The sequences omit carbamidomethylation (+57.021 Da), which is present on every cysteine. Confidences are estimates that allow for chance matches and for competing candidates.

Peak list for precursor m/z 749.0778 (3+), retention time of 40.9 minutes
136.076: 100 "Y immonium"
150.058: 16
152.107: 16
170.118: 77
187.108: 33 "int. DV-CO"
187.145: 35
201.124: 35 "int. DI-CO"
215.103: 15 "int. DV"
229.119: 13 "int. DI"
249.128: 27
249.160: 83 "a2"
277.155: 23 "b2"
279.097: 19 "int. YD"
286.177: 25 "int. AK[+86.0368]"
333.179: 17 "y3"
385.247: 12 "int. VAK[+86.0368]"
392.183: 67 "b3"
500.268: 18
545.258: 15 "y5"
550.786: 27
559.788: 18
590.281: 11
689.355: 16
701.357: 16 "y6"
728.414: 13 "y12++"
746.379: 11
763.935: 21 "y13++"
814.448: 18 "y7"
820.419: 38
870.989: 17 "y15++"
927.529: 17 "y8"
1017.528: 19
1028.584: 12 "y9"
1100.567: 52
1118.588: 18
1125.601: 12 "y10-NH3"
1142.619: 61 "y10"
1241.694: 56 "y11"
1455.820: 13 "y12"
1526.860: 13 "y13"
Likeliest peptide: LYDIDVAK[+86.0368]VNTLIRPDGEK
Probability: 90%
Elemental formula: C100H165N25O33
Monoisotopic mass: 2244.2002 Da
Mass error: +5.1 ppm
Intensity explained: 65%
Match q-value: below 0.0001
Protein: Large ribosomal subunit protein uL23 (Rpl23a, P62751)
Location: 116-134
Observed mass: 2244.212 Da
Residues whose order the peaks leave open: L1-Y2, D5-V6, P15-D16, G17-K19

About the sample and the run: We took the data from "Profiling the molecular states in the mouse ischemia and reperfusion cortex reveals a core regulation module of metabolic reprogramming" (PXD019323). Taxon: Mus musculus. Brain tissue lysed in 8 M urea, reduced, alkylated, trypsin digested; lactylpeptides enriched with pan anti-lactyllysine antibody beads; nanoLC (EASY-nLC 1000, 15 cm C18) on Q Exactive Plus, DDA top 12. Proteolysis: trypsin. Instrument and fragmentation method: Q Exactive Plus, HCD.